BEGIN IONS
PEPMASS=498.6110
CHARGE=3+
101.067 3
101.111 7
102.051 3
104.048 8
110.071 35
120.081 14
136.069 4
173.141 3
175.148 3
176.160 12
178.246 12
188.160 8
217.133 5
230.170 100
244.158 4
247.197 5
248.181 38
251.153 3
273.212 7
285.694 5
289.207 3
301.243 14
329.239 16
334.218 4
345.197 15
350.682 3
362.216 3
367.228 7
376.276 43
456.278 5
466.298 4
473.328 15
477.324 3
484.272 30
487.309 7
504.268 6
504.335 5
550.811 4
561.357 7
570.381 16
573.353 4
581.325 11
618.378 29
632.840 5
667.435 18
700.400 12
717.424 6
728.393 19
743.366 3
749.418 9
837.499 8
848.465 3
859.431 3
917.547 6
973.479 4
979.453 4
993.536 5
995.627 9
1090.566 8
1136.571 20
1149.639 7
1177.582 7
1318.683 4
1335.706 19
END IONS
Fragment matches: 120.081: Imm-F; 230.170: cleaved tag; 244.158: y2-NH3^2+; 251.153: b2^2+; 345.197: b1; 376.276: y1; 484.272: b2-NH3; 487.309: y2-NH3; 504.335: y2; 561.357: y3; 581.325: b3-NH3; 618.378: y4; 728.393: b4-NH3; 749.418: y5; 859.431: b5-NH3; 973.479: b7-NH3; 993.536: y7; 1149.639: y8
Best candidate: (+229.16)-DRPFMGGQK(+229.16) (prob. 0.90)
Mods: a TMT 6/10/11-plex tag on the N-terminus and a TMT 6/10/11-plex tag on K9; Mass error: -7.6 ppm; Share of listed intensity explained: 44%; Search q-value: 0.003; Protein match: Prostaglandin E synthase 2 (PTGES2, Q9H7Z7); Residues the ladder does not order: P3-F4

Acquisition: The sample analysed here came from Homo sapiens. Experimental condition: material: secretome (cell culture supernatant). The peptides come from proteins digested with trypsin. Recorded on Q Exactive.